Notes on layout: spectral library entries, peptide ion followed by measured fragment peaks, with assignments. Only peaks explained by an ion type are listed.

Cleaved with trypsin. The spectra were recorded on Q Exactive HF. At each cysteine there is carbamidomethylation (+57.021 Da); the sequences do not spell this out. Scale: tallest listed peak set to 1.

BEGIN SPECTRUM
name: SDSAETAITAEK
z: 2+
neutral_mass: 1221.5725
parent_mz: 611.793
#MZ|Abund|label
86.097|1.000|imm L/I
102.055|0.088|imm E
129.102|0.691|y1-H2O+
130.086|0.204|y1-NH3+
147.112|0.445|y1+
175.071|0.308|a2+
203.066|0.672|b2+
258.145|0.095|y2-H2O+
268.166|0.153|int TAI-H2O
272.087|0.405|b3-H2O+
276.153|0.085|y2+
284.126|0.041|int AET-H2O
286.177|0.067|int TAI
290.097|0.193|b3+
302.134|0.071|int AET
343.123|0.066|b4-H2O+
347.193|0.149|y3+
361.139|0.049|b4+
448.241|0.518|y4+
561.327|0.227|y5+
602.787|0.042|precursor-H2O++
632.363|0.258|y6+
733.412|0.400|y7+
862.448|0.269|y8+
933.484|0.066|y9+
1020.523|0.057|y10+
END SPECTRUM
Probability correct: 99%